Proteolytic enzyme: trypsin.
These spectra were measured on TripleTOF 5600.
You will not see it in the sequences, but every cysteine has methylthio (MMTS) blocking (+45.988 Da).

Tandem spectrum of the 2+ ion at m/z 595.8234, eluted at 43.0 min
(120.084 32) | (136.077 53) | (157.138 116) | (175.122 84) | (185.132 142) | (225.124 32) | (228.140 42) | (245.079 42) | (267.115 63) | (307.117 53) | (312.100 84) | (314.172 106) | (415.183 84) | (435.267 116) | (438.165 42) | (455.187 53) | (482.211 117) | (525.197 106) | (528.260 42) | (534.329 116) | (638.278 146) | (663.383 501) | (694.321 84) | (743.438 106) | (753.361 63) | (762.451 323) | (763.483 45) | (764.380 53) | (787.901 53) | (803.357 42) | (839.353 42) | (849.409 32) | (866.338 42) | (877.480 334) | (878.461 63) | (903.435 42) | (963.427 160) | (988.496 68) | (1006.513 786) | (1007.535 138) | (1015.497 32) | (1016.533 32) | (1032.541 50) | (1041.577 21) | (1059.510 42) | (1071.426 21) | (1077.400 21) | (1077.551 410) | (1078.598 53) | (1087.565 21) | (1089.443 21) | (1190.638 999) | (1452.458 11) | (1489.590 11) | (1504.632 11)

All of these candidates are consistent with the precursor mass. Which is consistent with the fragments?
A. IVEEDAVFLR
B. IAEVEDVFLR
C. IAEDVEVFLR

Candidate C.

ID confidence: 99%
Fragment ions: 157.14 is a2; 175.12 is y1; 185.13 is b2; 245.08 is int. ED; 314.17 is b3; 415.18 is int. AEDV; 435.27 is y3; 528.26 is b5; 534.33 is y4; 663.38 is y5; 762.45 is y6; 877.48 is y7; 903.44 is b8; 988.50 is y8-18; 1006.51 is y8; 1016.53 is b9; 1059.51 is y9-18; 1077.55 is y9; 1190.64 is precursor